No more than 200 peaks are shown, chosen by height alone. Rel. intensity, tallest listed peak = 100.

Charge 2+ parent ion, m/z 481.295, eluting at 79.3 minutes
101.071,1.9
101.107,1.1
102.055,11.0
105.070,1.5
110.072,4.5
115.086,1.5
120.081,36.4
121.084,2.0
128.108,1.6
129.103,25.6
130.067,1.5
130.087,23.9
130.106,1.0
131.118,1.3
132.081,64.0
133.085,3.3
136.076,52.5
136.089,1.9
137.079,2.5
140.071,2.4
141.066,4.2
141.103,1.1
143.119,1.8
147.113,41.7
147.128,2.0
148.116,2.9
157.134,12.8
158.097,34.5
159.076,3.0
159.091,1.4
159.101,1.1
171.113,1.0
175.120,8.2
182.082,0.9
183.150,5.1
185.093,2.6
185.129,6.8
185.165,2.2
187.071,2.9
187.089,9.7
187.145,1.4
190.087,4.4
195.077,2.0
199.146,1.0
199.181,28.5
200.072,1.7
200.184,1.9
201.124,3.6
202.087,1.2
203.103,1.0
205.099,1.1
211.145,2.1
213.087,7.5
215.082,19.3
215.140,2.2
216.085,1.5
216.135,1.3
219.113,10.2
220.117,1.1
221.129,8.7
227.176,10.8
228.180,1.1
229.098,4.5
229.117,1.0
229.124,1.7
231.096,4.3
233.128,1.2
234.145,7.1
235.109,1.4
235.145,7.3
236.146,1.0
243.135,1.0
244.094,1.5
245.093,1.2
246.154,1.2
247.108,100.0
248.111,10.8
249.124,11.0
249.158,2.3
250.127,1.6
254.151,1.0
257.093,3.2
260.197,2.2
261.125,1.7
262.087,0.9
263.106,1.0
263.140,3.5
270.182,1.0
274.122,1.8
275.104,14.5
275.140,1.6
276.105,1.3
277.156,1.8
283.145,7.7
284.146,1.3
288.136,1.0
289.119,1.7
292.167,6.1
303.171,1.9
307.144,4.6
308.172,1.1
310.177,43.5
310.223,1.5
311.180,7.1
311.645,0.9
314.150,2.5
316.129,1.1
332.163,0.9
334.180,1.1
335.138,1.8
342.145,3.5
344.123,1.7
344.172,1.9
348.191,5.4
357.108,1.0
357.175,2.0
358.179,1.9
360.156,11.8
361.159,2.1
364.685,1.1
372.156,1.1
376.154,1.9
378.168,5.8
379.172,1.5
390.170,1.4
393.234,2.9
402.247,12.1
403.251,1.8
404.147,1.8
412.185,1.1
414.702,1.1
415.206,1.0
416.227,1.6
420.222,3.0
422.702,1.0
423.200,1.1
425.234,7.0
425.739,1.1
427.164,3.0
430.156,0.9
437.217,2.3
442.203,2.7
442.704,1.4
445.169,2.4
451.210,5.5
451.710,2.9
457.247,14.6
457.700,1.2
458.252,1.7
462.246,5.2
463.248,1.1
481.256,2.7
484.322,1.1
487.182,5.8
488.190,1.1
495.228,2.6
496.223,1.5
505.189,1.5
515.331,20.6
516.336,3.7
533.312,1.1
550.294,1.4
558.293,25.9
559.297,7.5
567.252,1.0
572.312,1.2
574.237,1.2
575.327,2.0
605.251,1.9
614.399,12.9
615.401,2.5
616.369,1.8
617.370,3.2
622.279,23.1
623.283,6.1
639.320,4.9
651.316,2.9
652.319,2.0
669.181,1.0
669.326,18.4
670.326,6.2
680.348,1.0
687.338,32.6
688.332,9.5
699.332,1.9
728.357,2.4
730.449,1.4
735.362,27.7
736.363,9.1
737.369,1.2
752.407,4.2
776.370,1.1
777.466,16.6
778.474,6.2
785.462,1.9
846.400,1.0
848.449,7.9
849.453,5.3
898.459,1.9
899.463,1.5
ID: ALYVLGVAR
Confidence: probable, 90%
Theoretical neutral mass: 960.5757 Da | Share of listed intensity explained: 14% | Cleavages seen: 7 of 8
Peak identities: 136.076 immonium Y | 515.331 y5 | 777.466 y7 | 614.399 y6 | 157.134 a2 | 402.247 y4 | 175.120 y1 | 185.129 b2 | 778.474 y7 M+1 | 348.191 b3 | 516.336 y5 M+1 | 617.370 b6 | 137.079 immonium Y M+1 | 615.401 y6 M+1 | 403.251 y4 M+1 | 246.154 y2

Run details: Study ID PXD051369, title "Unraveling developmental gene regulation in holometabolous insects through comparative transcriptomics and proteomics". Sample from Bombyx mori. Sample details: material: whole animal; time: pupa, day 3 post-pupation; stage: pupa. Proteins were cut into peptides with trypsin. The spectra come from Orbitrap Exploris 480, and fragmentation was by HCD.